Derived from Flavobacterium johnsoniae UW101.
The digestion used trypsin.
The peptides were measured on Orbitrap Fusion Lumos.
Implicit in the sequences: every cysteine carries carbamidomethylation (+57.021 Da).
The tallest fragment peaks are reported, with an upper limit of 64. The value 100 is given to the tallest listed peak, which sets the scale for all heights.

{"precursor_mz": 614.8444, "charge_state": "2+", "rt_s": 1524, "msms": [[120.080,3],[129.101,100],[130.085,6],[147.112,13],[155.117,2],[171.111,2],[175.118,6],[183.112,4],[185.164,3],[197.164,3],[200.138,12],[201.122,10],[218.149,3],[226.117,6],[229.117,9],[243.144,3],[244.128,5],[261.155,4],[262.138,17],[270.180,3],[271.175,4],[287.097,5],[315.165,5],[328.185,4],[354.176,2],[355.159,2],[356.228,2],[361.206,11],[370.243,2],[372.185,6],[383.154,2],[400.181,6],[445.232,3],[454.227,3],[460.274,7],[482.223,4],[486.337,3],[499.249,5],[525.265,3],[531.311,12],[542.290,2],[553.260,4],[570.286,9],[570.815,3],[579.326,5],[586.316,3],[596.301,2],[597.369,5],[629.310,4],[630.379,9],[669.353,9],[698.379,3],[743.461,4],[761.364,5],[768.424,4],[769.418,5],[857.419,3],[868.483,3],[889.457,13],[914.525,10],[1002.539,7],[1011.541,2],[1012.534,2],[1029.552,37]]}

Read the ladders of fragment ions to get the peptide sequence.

The precursor at m/z 614.8444 with charge 2+ has a neutral mass of 1227.674 Da.

In the y series, reading runs from the C-terminus and begins at water plus a proton (19.018):
y1 147.112: +128.094 = K
y2 262.138: +115.026 = D
y3 361.206: +99.068 = V
y4 460.274: +99.068 = V
y5 531.311: +71.037 = A
y6 630.379: +99.068 = V
y7 743.461: +113.082 = L/I
y9 914.525: +171.064 = possibly G + N (order not shown)
y10 1029.552: +115.027 = a gap consistent with D
Between the last y ion and the whole peptide (MH+): 199.13 = possibly A + K (order not shown)

From a start of one proton (1.007), the b ions read from the N-terminal end:
b2 200.138: +199.131 = possibly A + K (order not shown)
b3 315.165: +115.027 = a gap consistent with D
b4 372.185: +57.020 = G
b? 698.379: +326.194 = a gap that this step does not resolve
b? 769.418: +71.039 = A
b? 868.483: +99.065 = V
Between the last b ion and the whole peptide (MH+ - H2O): 342.19 = possibly R + W (order not shown)

From b 372.185, y 743.461 and the neutral mass: 114.04 = N

Sequence with mass gaps: <gap 199.131><gap 115.027>GNLVAVVDK. L = Leu or Ile.

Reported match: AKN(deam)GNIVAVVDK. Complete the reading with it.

AK accounts for the 199.131 gap (calc. 199.132).
N(deam) accounts for the 115.027 gap (calc. 115.027).
Calculated mass 1227.682 Da; observed 1227.674 Da.

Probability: 99%
Ion assignments: 129.101: y1-H2O; 130.085: y1-NH3; 147.112: y1; 171.111: internal VA; 183.112: b2-NH3; 200.138: b2; 244.128: y2-H2O; 262.138: y2; 270.180: internal VAV; 287.097: internal N(deam)GN; 315.165: b3; 354.176: b4-H2O; 355.159: b4-NH3; 361.206: y3; 372.185: b4; 400.181: internal N(deam)GNI; 460.274: y4; 531.311: y5; 570.815: y11-NH3 2+; 579.326: y11 2+; 630.379: y6; 698.379: b7; 743.461: y7; 769.418: b8; 868.483: b9; 914.525: y9; 1011.541: y10-H2O; 1012.534: y10-NH3; 1029.552: y10